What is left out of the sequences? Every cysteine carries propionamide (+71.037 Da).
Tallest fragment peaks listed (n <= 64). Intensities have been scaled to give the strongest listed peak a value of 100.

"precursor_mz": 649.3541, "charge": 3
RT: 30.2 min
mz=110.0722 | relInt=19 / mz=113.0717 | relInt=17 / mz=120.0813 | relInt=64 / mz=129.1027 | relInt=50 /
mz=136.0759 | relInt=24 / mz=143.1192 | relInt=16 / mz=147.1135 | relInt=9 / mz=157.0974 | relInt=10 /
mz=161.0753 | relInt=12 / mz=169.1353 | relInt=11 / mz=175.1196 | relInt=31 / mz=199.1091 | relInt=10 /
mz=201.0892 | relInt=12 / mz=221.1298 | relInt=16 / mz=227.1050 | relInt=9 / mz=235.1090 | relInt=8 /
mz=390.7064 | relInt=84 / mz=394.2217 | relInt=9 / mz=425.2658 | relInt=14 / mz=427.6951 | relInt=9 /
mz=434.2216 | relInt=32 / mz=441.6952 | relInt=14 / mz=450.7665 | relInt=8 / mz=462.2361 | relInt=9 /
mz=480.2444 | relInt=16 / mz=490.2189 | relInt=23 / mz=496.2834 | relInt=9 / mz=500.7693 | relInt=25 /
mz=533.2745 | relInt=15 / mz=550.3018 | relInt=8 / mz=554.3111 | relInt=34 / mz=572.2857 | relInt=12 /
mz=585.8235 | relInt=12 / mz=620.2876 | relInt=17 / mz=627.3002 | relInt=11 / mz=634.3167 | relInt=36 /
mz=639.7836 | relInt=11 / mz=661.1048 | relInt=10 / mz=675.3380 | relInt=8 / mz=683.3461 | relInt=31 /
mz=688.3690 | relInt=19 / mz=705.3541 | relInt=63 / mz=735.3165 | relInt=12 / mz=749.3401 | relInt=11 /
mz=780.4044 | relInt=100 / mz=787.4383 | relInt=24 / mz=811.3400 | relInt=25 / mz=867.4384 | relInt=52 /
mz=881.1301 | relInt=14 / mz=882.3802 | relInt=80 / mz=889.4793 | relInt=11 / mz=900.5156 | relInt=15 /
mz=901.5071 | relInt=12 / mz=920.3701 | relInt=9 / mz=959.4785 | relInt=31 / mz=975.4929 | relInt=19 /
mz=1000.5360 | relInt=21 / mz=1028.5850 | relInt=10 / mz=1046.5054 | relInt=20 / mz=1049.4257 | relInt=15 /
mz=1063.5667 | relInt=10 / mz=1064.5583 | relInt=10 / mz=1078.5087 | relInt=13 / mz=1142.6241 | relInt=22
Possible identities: {"KYPEVAVIAGNVATAEGTR": 0.99}
Elemental formula: C85H140N24O28 | Theoretical neutral mass: 1945.0269 Da | Matched intensity: 22% | Cleavages seen: 11 of 18
Labelled peaks: 175.1196 [y1], 462.2361 [y4], 533.2745 [y5], 634.3167 [y6], 705.3541 [y7], 975.4929 [y10], 688.3690 [b6], 787.4383 [b7], 394.2217 [b7++], 900.5156 [b8], 450.7665 [b8++], 1028.5850 [b10], 1142.6241 [b11], 136.0759 [imm. Y]
Further peaks fit a co-eluting peptide: FDFTHYAPVSPEELHR, 3+, precursor 648.98. Ions: 425.2658 [y3], 683.3461 [y5], 780.4044 [y6], 811.3400 [b6], 867.4384 [y7], 882.3802 [b7], 1078.5087 [b9]

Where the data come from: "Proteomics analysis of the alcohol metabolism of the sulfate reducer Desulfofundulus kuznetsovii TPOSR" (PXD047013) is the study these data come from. Taxonomy: Desulfofundulus sp. TPOSR. Cleaved with trypsin. Instrument = Orbitrap Exploris 480; fragmentation = HCD.